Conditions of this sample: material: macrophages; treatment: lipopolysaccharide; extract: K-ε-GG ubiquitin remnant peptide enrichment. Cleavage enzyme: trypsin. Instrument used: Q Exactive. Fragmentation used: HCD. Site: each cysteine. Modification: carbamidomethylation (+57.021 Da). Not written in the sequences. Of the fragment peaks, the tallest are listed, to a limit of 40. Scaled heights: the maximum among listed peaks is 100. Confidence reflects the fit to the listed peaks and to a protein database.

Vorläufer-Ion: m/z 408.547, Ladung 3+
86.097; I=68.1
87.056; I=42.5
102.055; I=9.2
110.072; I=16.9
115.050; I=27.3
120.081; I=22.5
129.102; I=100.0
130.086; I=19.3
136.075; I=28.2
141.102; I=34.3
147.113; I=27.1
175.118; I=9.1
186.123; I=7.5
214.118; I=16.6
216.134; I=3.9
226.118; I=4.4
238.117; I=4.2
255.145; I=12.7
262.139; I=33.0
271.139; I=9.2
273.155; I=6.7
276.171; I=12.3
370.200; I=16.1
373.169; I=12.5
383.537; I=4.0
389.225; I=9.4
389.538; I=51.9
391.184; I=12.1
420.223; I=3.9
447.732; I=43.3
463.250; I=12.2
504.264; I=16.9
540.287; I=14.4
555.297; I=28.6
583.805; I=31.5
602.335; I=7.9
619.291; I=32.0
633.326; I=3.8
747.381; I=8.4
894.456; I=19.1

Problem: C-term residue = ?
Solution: K (lysine).

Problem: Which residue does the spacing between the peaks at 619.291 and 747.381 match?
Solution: For a gap of 128.090, the match is lysine (K), with residue mass 128.095.

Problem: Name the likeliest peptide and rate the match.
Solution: SK(+114.04)FKDLEDK (99%)

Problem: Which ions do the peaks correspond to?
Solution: Imm-L/I at 86.097, Imm-E at 102.055, Imm-F at 120.081, y1-H2O at 129.102, y1-NH3 at 130.086, y1 at 147.113, y2 at 262.139, y3-H2O at 373.169, y3 at 391.184, y7^2+ at 447.732, y4 at 504.264, y5 at 619.291, y6 at 747.381, y7 at 894.456

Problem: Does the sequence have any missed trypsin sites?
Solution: It contains 1, located after K4.